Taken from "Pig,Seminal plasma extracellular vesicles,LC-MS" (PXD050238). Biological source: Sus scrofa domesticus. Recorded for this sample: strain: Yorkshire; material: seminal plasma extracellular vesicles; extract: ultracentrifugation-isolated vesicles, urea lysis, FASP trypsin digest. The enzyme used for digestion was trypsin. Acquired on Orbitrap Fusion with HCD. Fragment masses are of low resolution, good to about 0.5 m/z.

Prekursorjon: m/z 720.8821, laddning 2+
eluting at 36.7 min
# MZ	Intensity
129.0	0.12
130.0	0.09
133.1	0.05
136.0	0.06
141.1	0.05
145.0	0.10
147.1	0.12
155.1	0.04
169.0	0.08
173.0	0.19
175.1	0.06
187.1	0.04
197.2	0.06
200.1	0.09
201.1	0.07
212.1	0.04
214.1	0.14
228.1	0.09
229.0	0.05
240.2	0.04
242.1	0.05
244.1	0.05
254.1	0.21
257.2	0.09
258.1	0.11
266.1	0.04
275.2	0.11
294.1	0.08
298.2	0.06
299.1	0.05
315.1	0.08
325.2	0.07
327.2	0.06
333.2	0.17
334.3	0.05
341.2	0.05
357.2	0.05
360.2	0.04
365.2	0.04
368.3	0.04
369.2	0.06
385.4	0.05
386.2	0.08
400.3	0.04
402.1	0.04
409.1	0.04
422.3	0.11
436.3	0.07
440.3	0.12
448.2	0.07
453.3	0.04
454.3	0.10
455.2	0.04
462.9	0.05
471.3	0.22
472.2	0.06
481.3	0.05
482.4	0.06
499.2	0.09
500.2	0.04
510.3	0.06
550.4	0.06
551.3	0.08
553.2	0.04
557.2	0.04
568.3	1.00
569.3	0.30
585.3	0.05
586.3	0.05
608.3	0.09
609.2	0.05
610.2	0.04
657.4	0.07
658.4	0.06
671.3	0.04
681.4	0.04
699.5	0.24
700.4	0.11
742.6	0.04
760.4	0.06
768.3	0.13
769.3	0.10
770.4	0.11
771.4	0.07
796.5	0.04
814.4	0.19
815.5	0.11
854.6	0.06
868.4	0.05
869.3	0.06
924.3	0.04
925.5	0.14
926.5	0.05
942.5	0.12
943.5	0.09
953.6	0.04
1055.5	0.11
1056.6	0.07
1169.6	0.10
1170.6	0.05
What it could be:
1. ATVNLQDMPPVQK	0.99
Precursor error: +3.7 ppm | Explained intensity: 53% | Backbone bonds with an ion: 10 of 12 | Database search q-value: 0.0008 | Measured neutral mass: 1439.750 Da
Peak annotations: {"568.3": "y5+", "569.3": "y5+ isotope", "699.5": "y6+", "471.3": "y4+", "254.1": "b3-H2O+", "173.0": "b2+", "814.4": "y7+", "925.5": "y8-NH3+", "942.5": "y8+", "147.1": "y1+", "1055.5": "y9+", "258.1": "y2-NH3+", "815.5": "y7+ isotope", "275.2": "y2+", "700.4": "y6+ isotope", "1169.6": "y10+", "145.0": "a2+", "454.3": "y4-NH3+", "257.2": "y2-H2O+", "943.5": "y8+ isotope", "499.2": "b5+", "551.3": "y5-NH3+", "386.2": "b4+", "1056.6": "y9+ isotope", "472.2": "y4+ isotope", "369.2": "b4-NH3+", "550.4": "y5-H2O+", "357.2": "y3-NH3+", "481.3": "b5-H2O+", "926.5": "y8-NH3+ isotope", "1170.6": "y10+ isotope", "155.1": "b2-H2O+", "453.3": "y4-H2O+", "681.4": "y6-H2O+", "455.2": "y4-NH3+ isotope", "368.3": "b4-H2O+"}